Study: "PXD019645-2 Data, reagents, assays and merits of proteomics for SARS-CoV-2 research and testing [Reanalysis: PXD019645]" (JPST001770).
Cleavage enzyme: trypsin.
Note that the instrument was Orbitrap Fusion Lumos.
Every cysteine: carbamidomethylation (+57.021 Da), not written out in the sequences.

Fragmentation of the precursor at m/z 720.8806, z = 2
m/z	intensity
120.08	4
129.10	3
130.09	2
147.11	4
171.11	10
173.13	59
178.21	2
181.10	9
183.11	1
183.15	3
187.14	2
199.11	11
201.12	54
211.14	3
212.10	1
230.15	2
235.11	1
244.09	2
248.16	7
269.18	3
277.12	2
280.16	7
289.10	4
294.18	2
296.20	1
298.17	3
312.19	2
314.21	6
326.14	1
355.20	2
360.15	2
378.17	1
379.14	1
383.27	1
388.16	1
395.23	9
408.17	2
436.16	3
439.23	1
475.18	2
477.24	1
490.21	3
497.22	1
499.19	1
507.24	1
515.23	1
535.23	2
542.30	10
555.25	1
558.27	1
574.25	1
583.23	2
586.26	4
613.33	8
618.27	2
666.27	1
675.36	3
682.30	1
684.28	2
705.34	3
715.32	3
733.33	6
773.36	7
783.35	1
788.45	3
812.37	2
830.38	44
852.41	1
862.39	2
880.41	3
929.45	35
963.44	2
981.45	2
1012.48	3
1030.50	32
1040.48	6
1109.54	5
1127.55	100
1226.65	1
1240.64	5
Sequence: SILPTVGCAFFTK
Assignment confidence: confident
Lower-ranked matches: -
Mods: only the fixed ones
Error: -1.1 ppm
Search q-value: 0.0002
Precursor neutral mass: 1439.747 Da
Annotated peaks:
m/z 1127.55: y10
m/z 173.13: a2
m/z 201.12: b2
m/z 830.38: y7
m/z 929.45: y8
m/z 1030.50: y9
m/z 199.11: int. PT
m/z 171.11: int. PT-CO
m/z 542.30: y4
m/z 181.10: int. PT-H2O
m/z 395.23: y3
m/z 613.33: y5
m/z 248.16: y2
m/z 773.36: y6
m/z 280.16: int. PTV-H2O
m/z 314.21: b3
m/z 1109.54: y10-H2O
m/z 1240.64: y11
m/z 586.26: int. PTVGCA
m/z 120.08: imm. F
m/z 289.10: int. GCA
m/z 147.11: y1
m/z 1012.48: y9-H2O
m/z 436.16: int. GCAF
m/z 298.17: int. PTV
m/z 129.10: y1-H2O
m/z 183.15: int. LP-CO
m/z 211.14: int. LP
m/z 355.20: int. PTVG
m/z 312.19: int. LPT
m/z 130.09: y1-NH3
m/z 294.18: int. LPT-H2O
m/z 230.15: y2-H2O
m/z 812.37: y7-H2O
m/z 515.23: int. PTVGC
m/z 296.20: b3-H2O
m/z 388.16: int. VGCA
m/z 183.11: b2-H2O
m/z 507.24: y9-NH3 2+
m/z 379.14: int. CAF